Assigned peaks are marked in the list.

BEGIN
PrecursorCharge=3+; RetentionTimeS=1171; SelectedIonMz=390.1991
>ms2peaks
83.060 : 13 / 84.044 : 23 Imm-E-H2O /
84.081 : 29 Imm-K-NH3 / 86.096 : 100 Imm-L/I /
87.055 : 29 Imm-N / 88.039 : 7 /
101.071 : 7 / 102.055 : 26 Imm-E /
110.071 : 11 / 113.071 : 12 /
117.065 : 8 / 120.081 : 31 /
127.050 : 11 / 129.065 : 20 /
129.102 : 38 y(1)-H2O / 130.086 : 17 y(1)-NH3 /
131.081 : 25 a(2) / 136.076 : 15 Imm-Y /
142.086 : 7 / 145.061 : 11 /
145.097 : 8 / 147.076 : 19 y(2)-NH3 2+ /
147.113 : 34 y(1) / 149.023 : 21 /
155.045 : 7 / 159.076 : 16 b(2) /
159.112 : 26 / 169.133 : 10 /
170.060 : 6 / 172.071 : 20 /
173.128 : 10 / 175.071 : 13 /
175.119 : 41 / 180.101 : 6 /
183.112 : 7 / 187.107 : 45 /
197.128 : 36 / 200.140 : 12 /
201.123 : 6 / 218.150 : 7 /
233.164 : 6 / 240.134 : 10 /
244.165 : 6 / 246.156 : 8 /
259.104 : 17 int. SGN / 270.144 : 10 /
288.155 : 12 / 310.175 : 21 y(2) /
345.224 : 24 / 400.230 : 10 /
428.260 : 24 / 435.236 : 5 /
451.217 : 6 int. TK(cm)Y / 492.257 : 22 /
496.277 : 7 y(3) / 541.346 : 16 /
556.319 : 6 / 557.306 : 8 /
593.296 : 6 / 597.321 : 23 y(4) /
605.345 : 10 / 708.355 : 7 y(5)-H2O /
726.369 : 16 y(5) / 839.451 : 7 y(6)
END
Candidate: ASGNLETK(cm)YK, 0.75

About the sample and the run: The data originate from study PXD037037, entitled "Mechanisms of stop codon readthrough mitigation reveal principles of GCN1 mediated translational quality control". Organisms in this study: Caenorhabditis elegans and Homo sapiens. The peptides result from digestion with trypsin. For these measurements the instrument was Q Exactive HF and fragmentation was done by HCD.